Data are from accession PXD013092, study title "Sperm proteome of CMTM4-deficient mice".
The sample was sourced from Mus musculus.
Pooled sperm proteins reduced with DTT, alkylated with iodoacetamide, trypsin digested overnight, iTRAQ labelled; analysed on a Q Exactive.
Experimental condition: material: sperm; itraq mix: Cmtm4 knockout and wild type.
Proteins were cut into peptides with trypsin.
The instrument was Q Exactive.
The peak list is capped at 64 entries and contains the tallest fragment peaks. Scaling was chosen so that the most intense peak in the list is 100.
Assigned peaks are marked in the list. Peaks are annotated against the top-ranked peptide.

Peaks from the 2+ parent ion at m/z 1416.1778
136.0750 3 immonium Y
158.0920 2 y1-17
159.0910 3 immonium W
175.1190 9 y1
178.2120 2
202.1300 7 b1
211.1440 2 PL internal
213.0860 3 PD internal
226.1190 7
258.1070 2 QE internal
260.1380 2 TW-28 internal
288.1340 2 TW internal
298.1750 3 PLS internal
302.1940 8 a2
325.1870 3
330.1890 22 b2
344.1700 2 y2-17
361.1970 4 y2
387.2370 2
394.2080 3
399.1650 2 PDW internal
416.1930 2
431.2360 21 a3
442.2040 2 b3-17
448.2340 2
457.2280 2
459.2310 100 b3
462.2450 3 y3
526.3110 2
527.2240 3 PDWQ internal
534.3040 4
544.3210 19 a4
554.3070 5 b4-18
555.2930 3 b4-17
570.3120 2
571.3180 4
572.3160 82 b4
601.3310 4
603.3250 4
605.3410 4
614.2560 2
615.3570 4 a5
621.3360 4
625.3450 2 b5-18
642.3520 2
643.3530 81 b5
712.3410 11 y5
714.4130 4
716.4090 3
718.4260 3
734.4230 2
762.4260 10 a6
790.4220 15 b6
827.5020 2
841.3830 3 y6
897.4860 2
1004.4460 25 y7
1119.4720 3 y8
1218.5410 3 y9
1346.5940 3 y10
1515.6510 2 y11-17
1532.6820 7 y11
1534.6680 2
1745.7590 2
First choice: [+144.1021]-GQELAFPLSPDWQVDYESYTWR (0.99)
Chemical formula: C129[13C]3H183N30[15N]O39 | Calculated monoisotopic mass: 2830.3360 Da | Mass error: +1.8 ppm | Share of listed intensity explained: 87% | Bonds covered: 16 of 21 | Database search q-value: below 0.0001 | Protein match: Elongation factor 1-gamma (Eef1g, Q9D8N0) | Residues: 379-400 | Order taken from the database: P7-D11, S18-Y19